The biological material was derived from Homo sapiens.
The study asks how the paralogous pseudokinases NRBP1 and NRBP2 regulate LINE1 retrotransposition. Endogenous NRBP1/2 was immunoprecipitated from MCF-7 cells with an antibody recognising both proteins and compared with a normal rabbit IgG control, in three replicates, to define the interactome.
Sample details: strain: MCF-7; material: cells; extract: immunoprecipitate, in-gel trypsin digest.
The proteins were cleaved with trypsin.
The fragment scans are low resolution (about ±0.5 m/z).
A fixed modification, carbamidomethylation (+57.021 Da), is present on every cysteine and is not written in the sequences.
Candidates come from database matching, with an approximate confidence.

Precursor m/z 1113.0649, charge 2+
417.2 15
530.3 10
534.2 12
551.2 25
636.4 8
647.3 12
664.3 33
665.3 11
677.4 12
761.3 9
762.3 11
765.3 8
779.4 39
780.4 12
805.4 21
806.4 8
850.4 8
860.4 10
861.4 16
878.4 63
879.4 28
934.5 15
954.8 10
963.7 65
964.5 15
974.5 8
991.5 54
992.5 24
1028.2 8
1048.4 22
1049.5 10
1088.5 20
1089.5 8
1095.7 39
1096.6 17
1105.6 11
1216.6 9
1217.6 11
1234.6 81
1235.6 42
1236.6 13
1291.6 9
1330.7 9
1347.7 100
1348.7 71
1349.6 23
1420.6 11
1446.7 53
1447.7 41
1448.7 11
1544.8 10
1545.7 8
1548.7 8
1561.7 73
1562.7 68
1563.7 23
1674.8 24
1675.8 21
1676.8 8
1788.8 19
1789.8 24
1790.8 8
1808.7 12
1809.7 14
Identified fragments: 765.3 is y6, 878.4 is y7, 991.5 is y8, 1674.8 is y15, 850.4 is b8, 1048.4 is b10, 1234.6 is b12, 1347.7 is b13, 860.4 is y7-H2O, 861.4 is y7-NH3, 974.5 is y8-NH3, 934.5 is b9-NH3, 1216.6 is b12-H2O, 1217.6 is b12-NH3, 1330.7 is b13-NH3, 534.2 is b5-NH3 or y4-NH3, 551.2 is y4 or b5, 879.4 is y7 isotope, 992.5 is y8 isotope, 1049.5 is b10 isotope, 1235.6 is b12 isotope, 1348.7 is b13 isotope, 1675.8 is y15 isotope
Best hit: GSSYREGLTPVSLLLTECSR
Confidence in the match: outside chance, 35%
Runners-up: GSSYREGLTPVLSLLTECSR [outside chance, 35%]
Neutral mass: 2224.115 Da